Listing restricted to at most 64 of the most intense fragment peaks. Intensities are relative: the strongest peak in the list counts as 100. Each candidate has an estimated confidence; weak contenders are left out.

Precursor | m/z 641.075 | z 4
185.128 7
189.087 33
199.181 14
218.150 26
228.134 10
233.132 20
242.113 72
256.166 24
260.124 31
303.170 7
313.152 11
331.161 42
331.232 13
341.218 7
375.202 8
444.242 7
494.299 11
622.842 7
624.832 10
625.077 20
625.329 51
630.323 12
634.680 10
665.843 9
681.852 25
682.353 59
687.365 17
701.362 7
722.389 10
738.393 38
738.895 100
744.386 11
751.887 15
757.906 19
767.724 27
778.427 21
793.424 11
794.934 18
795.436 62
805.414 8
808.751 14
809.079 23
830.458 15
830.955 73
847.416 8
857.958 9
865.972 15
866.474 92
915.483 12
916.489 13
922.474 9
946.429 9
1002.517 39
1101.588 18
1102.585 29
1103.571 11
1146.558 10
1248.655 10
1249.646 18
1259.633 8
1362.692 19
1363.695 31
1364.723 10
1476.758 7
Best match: M[+15.9949]LAEREEALEEADELERLVTAK (very likely)
Modified residues: oxidation on M1 | Chemical formula: C107H181N29O41S | Calculated monoisotopic mass: 2560.2690 Da | Bond coverage: 7 of 21 | Protein: Nucleolar protein 12 (Nol12, Q8BG17) | Location: 72-93 | Observed mass: 2560.271 Da | Stretches of unproven order: A3-A8, A12-T20, A21-K22
Fragment matches: y2 (218.150), a2 (233.132), y11(2+) (622.842), prec-CH4SO(4+) (625.077), prec-CH4SO(4+) iso1 (625.329), b6-CH4SO (682.353), y12(2+) (687.365), y13(2+) (751.887), y20(3+) (767.724), y21(3+) (805.414), b8 (946.429)

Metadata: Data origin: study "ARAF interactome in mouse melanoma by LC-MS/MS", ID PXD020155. In terms of species, the sample is from Mus musculus. Experimental condition: strain: NRAS-mutated mouse melanoma cells; material: cultured melanoma cells; medium: HAM F-12 with 10% fetal bovine serum; extract: anti-ARAF immunoprecipitation, on-bead tryptic digest. Proteolysis was carried out with trypsin. Instrument: Q Exactive HF-X; fragmentation: HCD.